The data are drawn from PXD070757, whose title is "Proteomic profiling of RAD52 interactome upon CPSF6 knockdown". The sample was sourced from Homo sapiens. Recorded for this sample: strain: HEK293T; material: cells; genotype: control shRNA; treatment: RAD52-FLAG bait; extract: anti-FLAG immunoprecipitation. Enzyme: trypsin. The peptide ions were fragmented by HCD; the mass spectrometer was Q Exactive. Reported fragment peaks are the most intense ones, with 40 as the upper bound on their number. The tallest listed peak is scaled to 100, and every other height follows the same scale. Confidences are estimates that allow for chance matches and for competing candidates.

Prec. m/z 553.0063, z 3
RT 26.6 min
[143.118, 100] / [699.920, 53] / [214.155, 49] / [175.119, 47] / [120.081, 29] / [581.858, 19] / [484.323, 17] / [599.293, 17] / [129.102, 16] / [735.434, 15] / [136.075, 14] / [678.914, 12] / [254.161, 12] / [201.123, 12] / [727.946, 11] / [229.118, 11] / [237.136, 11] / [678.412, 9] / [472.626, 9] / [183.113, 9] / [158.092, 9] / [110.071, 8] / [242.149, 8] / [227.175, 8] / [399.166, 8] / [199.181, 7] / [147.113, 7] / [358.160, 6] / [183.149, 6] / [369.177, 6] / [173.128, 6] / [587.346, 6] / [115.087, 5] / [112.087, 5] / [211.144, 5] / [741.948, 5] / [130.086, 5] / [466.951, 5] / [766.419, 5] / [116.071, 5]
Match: (cam)-IAPRPASGPIRPIVR
Conf.: very low
Other possibilities: none in contention
Observed mass: 1655.997 Da
Fragment annotation: immonium R-NH3 at 112.087, a(1) at 143.118, y(1)-NH3 at 158.092, y(1) at 175.119, PI-CO internal at 183.149, PI internal at 211.144, a(2) at 214.155, b(2) at 242.149, PR internal at 254.161, y(13)^3+ at 472.626, y(4) at 484.323, y(11)^2+ at 581.858, b(11)^2+ at 587.346, y(13)-NH3^2+ at 699.920, y(14)-NH3^2+ at 735.434, b(14)^2+ at 741.948